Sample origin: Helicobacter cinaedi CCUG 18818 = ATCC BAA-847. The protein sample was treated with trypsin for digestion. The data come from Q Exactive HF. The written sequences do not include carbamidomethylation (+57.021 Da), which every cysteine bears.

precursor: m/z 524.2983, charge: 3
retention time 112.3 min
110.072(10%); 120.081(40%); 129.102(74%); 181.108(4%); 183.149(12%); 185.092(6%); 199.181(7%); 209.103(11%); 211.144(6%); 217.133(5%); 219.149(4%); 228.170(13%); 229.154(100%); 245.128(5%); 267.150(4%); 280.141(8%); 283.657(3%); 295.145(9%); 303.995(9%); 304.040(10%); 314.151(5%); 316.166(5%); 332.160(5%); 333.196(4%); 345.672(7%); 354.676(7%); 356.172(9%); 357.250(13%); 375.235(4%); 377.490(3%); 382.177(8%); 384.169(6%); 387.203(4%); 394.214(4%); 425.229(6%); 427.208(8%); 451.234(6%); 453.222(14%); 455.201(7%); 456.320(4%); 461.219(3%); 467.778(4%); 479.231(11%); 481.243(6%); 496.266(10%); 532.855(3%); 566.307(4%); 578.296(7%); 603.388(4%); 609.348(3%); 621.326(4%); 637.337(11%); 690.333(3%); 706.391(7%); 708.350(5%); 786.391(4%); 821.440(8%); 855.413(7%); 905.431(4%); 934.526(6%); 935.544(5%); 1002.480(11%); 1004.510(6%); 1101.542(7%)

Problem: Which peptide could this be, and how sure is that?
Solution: LPFAHAPSFFVKPL, 0.99

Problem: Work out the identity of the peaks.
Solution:
- 229.154: y2 +PL
- 357.250: y3 +K
- 456.320: y4 +V
- 603.388: y5 +F
- 934.526: y8 +PSF
- 467.778: y8++
- 211.144: b2 +LP
- 566.307: b5 +FAH
- 283.657: b5++
- 637.337: b6 +A
- 821.440: b8 +PS
- 183.149: a2
- 609.348: a6
- 280.141: int AHA
- 314.151: int PSF-H2O
- 316.166: int PFA
- 332.160: int PSF
- 356.172: int FAH
- 382.177: int SFF
- 394.214: int FFV
- 427.208: int FAHA
- 453.222: int PFAH
- 479.231: int PSFF
- 481.243: int SFFV
- 578.296: int PSFFV
- 706.391: int PSFFVK
- 110.072: immonium H
- 120.081: immonium F

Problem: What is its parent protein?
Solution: dTDP-6-deoxy-L-hexose 3-O-methyltransferase (HCBAA847_0762, A0AAI8MLP5), residues 208 to 221; the same sequence is also encoded elsewhere (other genes: 1).

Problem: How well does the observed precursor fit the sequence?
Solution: Taking 524.2975 as the calculated m/z, the error equals +1.5 ppm.

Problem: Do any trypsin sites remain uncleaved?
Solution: Zero missed sites.

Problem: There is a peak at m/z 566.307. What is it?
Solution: The signal at m/z 566.307 is annotated b5: the first 5 residues (LPFAH), charge 1+.